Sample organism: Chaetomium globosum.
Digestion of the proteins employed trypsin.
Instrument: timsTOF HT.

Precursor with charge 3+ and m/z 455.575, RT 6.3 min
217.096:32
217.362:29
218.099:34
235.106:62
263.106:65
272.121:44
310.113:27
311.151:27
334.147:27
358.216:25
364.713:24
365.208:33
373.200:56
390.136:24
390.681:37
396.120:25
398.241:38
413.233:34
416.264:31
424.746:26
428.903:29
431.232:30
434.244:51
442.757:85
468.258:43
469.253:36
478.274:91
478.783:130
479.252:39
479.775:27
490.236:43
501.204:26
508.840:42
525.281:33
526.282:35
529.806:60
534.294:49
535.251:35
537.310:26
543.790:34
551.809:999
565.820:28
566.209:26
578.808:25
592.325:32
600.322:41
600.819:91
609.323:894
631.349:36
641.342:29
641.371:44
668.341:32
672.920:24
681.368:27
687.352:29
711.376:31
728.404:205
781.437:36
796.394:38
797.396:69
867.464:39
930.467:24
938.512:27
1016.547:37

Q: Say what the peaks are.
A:
m/z 416.264: y3 +QLR
m/z 631.349: y5 +TN
m/z 728.404: y6 +P
m/z 442.757: y7++ +R
m/z 478.274: y8++ +A
m/z 551.809: y9++ +F
m/z 609.323: y10++ +D
m/z 263.106: b2 +FD
m/z 711.376: y6-NH3
m/z 434.244: y7-NH3++
m/z 938.512: y8-NH3
m/z 600.322: y10-H2O++
m/z 600.819: y10-NH3++
m/z 235.106: a2
m/z 469.253: RPTN internal

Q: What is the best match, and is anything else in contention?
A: FDFARPTNQLR, 99%

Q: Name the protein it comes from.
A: AA1-like domain-containing protein (CHGG_07468, Q2GX36), residues 116 to 126.

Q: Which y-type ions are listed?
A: y3, y5, y6, y7, y8, y9 and y10.